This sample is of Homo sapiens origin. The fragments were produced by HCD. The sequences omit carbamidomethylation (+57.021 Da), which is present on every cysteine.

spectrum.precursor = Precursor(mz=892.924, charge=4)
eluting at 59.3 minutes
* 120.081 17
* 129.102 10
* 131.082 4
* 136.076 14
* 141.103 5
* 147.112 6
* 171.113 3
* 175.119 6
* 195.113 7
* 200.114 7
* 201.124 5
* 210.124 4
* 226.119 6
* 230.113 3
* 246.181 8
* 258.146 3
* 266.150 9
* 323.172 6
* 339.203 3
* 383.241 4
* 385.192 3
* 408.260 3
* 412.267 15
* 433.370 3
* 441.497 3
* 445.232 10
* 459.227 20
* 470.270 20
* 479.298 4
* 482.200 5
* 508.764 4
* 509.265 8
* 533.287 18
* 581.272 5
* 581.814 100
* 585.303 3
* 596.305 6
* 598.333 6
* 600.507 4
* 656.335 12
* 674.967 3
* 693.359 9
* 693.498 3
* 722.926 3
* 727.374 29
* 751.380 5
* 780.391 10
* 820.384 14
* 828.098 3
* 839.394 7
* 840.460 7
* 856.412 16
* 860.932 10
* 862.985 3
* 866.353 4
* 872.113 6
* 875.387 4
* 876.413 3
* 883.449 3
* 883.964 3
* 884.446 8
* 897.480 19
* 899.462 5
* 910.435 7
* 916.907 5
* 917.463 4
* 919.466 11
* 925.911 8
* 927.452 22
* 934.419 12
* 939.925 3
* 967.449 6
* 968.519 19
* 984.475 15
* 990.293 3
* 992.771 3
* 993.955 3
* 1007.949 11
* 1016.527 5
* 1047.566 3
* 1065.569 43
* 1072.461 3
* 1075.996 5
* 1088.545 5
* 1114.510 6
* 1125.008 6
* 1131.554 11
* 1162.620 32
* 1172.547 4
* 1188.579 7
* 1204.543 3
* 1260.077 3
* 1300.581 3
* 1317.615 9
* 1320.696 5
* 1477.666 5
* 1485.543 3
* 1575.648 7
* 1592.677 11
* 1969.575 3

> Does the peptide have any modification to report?
The answer is yes: carbamylation on the N-terminus.

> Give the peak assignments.
y12^2+ 581.81, y11 1065.57, y12 1162.62, b6 727.37, b8 927.45, y4 470.27, y9 897.48, y10 968.52, y11^2+ 533.29, immonium F 120.08, b7 856.41, b9 984.48, b3 412.27, immonium Y 136.08, y6 656.34, b16^2+ 934.42, b17^2+ 1007.95, b10 1131.55, b14 1592.68, y1-18 129.10, b12 1317.62, int PPA 266.15, y2 246.18, b16-17^2+ 925.91, int PP 195.11, b14-17 1575.65, b1 200.11, b7-17 839.39, b8-17 910.44, b11 1188.58, y8 840.46, b19^2+ 1125.01, b5 598.33, y1 147.11, b9-17 967.45, b10-17 1114.51, int PAG 226.12, int PPAG 323.17, y14 1320.70, a8 899.46, y3 383.24, int PAGL 339.20, b12-17 1300.58, int AGT 230.11, int GL 171.11, y5 585.30, y11-18 1047.57

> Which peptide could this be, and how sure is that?
[+43.0058]-RLVGEEEAGFGECDKFFYAGTPPAGLAADSHVK - almost certain

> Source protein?
Endonuclease domain-containing 1 protein (ENDOD1, O94919), residues 22 to 54.

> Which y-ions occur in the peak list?
y1, y2, y3, y4, y5, y6, y8, y9, y10, y11, y12 and y14.

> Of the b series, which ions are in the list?
b1, b3, b5, b6, b7, b8, b9, b10, b11, b12, b14, b16, b17 and b19.